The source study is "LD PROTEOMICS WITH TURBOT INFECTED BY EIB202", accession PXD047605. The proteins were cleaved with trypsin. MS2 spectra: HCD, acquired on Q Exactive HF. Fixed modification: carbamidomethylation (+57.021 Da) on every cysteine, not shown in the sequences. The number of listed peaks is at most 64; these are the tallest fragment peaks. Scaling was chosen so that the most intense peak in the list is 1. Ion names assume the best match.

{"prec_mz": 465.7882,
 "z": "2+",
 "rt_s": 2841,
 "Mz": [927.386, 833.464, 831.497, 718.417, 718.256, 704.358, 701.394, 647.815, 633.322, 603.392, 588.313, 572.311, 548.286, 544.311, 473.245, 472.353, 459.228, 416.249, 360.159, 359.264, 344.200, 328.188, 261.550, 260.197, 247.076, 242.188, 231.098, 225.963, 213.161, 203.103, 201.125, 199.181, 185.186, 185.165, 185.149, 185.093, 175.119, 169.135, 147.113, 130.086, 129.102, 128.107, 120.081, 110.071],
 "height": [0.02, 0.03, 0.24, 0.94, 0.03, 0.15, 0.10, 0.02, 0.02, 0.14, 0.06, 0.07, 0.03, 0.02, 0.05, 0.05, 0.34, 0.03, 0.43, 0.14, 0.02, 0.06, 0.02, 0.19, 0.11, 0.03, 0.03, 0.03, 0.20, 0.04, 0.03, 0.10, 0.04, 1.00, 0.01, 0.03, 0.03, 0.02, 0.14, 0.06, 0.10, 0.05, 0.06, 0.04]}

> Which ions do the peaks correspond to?
* 147.113 = y1
* 260.197 = y2
* 359.264 = y3
* 472.353 = y4
* 603.392 = y5
* 718.417 = y6
* 831.497 = y7
* 416.249 = y7++
* 213.161 = b2
* 328.188 = b3
* 459.228 = b4
* 572.311 = b5
* 129.102 = y1-H2O
* 130.086 = y1-NH3
* 242.188 = y2-H2O
* 701.394 = y6-NH3
* 185.165 = a2
* 247.076 = internal-DM
* 344.200 = internal-MIV
* 360.159 = internal-IDM
* 473.245 = internal-IDMI

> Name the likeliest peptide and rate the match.
VIDMIVIK - 99%